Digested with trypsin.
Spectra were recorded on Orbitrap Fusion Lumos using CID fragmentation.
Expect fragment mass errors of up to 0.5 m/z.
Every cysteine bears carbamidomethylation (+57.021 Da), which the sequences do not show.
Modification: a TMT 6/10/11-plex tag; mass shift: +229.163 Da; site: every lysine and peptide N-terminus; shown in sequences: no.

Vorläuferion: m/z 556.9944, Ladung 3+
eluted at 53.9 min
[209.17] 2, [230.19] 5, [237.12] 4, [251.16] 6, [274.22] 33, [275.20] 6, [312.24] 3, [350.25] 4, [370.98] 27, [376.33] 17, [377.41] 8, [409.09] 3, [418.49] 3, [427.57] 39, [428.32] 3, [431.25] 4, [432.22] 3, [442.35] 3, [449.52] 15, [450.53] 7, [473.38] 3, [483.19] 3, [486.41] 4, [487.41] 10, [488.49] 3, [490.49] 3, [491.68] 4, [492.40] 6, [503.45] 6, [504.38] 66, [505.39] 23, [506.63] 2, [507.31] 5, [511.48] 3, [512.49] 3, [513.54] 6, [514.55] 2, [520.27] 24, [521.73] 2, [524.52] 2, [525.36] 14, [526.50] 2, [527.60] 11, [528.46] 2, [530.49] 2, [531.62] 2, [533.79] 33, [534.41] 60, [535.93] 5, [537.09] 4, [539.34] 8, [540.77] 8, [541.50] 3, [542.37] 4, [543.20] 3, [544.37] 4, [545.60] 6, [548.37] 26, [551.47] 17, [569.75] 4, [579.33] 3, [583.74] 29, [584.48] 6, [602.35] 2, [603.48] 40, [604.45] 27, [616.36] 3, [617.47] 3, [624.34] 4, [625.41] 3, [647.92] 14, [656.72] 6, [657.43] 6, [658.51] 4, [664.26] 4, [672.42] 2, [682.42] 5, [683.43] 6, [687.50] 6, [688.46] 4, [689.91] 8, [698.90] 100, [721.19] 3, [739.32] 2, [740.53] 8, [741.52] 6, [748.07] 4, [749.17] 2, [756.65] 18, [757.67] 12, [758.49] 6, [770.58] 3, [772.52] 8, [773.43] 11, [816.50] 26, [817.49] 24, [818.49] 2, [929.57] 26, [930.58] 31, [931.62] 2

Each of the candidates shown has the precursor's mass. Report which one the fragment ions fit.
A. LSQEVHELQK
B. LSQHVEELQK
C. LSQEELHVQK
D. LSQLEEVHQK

C, that is, LSQEELHVQK. b and y ions matched to peaks: 9 for A, 7 for B, 13 for C and 7 for D.

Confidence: 0.99
Fragment annotation:
  376.33 y1
  504.38 y2
  603.48 y3
  740.53 y4
  370.98 y4 2+
  427.57 y5 2+
  687.50 b4
  816.50 b5
  929.57 b6
  533.79 b7 2+
  583.74 b8 2+
  487.41 y2-NH3
  488.49 y2-NH3 isotope
  505.39 y2 isotope